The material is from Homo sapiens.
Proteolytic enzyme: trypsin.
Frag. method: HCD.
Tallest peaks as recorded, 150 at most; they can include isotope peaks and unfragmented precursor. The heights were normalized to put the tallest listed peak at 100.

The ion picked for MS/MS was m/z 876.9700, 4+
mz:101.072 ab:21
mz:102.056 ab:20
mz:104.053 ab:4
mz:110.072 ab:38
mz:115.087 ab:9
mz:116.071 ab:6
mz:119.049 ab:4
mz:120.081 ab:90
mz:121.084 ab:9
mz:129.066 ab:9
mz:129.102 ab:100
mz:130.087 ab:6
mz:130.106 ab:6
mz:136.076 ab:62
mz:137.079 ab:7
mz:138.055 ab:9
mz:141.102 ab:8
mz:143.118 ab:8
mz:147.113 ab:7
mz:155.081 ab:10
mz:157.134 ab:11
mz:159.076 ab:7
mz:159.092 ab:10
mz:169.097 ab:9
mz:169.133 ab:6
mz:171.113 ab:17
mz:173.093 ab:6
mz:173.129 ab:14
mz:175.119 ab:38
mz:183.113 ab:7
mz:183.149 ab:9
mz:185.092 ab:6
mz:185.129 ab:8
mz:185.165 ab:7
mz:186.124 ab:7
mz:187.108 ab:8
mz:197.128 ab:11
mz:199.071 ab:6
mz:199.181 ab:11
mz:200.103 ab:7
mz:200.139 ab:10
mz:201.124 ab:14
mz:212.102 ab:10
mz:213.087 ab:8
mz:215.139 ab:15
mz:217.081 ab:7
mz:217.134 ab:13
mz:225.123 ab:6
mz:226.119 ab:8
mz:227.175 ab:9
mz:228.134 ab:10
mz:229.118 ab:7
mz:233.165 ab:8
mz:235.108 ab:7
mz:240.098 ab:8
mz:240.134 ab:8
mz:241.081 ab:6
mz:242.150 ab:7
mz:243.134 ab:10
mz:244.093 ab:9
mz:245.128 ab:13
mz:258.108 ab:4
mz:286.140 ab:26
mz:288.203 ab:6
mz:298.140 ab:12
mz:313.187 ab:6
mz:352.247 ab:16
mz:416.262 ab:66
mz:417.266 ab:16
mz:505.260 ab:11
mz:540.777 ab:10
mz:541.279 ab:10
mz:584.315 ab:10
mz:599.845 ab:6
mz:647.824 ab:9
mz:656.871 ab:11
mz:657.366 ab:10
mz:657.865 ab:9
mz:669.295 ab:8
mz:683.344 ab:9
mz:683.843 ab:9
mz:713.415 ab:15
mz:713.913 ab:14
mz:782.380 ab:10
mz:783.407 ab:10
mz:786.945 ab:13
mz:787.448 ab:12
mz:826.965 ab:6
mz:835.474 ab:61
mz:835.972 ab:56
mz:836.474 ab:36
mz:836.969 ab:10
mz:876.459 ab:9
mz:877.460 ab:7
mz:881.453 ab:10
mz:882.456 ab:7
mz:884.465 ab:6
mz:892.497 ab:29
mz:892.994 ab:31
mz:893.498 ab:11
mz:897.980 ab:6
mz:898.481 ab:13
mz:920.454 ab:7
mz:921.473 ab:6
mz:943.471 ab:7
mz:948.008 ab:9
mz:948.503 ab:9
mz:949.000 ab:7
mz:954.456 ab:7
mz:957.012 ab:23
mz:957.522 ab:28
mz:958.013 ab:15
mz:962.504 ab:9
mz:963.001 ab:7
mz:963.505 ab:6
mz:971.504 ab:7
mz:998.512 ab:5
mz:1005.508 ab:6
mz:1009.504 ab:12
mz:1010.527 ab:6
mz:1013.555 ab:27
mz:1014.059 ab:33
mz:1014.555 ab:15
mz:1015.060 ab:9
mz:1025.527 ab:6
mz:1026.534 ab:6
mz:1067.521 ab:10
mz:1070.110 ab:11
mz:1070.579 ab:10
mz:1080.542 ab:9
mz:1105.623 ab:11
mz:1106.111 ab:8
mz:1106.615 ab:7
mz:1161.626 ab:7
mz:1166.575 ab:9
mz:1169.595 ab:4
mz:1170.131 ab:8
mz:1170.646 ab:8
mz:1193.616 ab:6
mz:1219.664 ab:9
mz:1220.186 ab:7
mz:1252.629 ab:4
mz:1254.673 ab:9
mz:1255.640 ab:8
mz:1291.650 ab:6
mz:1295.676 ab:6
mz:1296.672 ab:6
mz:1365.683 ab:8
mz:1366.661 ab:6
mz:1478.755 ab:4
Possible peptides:
* LGDPAEYAHLVQAIIENPFLNGEVIRLDGAIR picked at isotope +1 (prob. 85%)
Mods: none
Monoisotopic mass: 3502.8573 Da
Protein: 3-hydroxyacyl-CoA dehydrogenase type-2 (HSD17B10, Q99714)
Protein positions: 227-258
Neutral mass: 3503.851 Da (M+1 peak)
What each peak is: 120.081: imm. F, 416.262: y4, 136.076: imm. Y, 835.474: y15²⁺, 835.972: y15²⁺ iso1, 110.072: imm. H, 175.119: y1, 836.474: y15²⁺ iso2, 1014.059: y18²⁺ iso1, 892.994: y16²⁺ iso1, 892.497: y16²⁺, 957.522: y17²⁺ iso1, 1013.555: y18²⁺, 286.140: b3, 957.012: y17²⁺, 101.072: imm. Q, 102.056: imm. E, 171.113: b2, 417.266: y4 iso1, 713.415: y13²⁺, 215.139: IE-CO internal, 1014.555: y18²⁺ iso2, 201.124: EV-CO internal, 713.913: y13²⁺ iso1, 245.128: PF internal, 217.134: PF-CO internal, 786.945: y14²⁺, 787.448: y14²⁺ iso1, 298.140: PAE internal, 656.871: y12²⁺, 199.181: II-CO internal, 1070.110: y19²⁺, 1105.623: y20²⁺, 893.498: y16²⁺ iso2, 157.134: AI-CO internal, 228.134: VQ internal, 836.969: y15²⁺ iso3, 243.134: IE internal, 200.139: VQ-CO internal, 1067.521: b10, 212.102: NP internal, 129.066: GA internal, 169.097: PA internal, 244.093: EN internal, 1166.575: b11, 121.084: imm. F iso1, 647.824: b12²⁺, 1015.060: y18²⁺ iso3, 948.008: y17-H2O²⁺, 227.175: II internal, 683.344: b13²⁺, 948.503: y17-H2O²⁺ iso1, 683.843: b13²⁺ iso1, 669.295: PAEYAH internal, 213.087: DP internal, 185.129: AI internal, 1365.683: b13, 141.102: PA-CO internal, 143.118: a2, 242.150: GAI internal, 229.118: EV internal, 137.079: imm. Y iso1, 949.000: y17-H2O²⁺ iso2, 200.103: QA internal, 235.108: YA internal, 599.845: y11²⁺, 185.092: DP-CO internal, 225.123: IE-H2O internal, 826.965: y15-NH3²⁺, 313.187: QAI internal, 288.203: y2, 1478.755: b14